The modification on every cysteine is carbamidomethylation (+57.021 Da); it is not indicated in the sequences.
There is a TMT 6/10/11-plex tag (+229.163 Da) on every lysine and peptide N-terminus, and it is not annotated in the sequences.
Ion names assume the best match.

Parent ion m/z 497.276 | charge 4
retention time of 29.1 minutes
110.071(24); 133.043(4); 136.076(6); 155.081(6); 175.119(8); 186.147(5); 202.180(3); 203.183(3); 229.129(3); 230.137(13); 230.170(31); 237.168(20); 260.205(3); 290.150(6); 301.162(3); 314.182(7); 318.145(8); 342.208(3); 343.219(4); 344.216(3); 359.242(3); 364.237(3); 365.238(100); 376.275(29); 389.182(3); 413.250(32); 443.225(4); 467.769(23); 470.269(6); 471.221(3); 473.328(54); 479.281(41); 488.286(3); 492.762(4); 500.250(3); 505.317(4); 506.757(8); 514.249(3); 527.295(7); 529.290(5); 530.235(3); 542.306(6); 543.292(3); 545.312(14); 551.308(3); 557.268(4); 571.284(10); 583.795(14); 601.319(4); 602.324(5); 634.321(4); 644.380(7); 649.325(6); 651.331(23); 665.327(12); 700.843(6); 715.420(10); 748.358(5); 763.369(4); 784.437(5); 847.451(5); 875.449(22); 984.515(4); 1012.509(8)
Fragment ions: 376.275 = y1 | 473.328 = y2 | 237.168 = y2 2+ | 545.312 = b3 | 644.380 = b4 | 715.420 = b5 | 875.449 = b6 | 1012.509 = b7 | 506.757 = b7 2+ | 583.795 = b9 2+ | 665.327 = b10 2+ | 700.843 = b11 2+ | 479.281 = y7-NH3 2+ | 847.451 = a6 | 984.515 = a7 | 155.081 = internal PG | 318.145 = internal PGY | 389.182 = internal PGYA | 110.071 = immonium H | 133.043 = immonium C(cam) | 136.076 = immonium Y | 230.170 = whole tag
Possible peptides:
1. SIDVACHPGYALPK, high
Calculated monoisotopic mass: 1985.0810 Da | Intensity explained: 49% | Bond coverage: 10 of 13 | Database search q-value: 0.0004 | Source protein: Complement factor H (CFH, P08603) | Protein positions: 411-424 | Observed mass: 1985.075 Da | Residues the ladder does not order: S1-D3, P8-G9

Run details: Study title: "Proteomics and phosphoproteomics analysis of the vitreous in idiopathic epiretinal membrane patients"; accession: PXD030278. The sample material stems from Homo sapiens. The study characterizes the vitreous proteome and phosphoproteome of patients with idiopathic epiretinal membrane, compared with patients with idiopathic macular hole as controls, to find fibrosis-related biomarkers and therapeutic targets. Samples were TMT-labelled and pooled, with parallel reaction monitoring used for verification. Conditions of this sample: material: vitreous humor. The proteins were cleaved with trypsin. MS/MS on Orbitrap Exploris 480, fragmentation by HCD.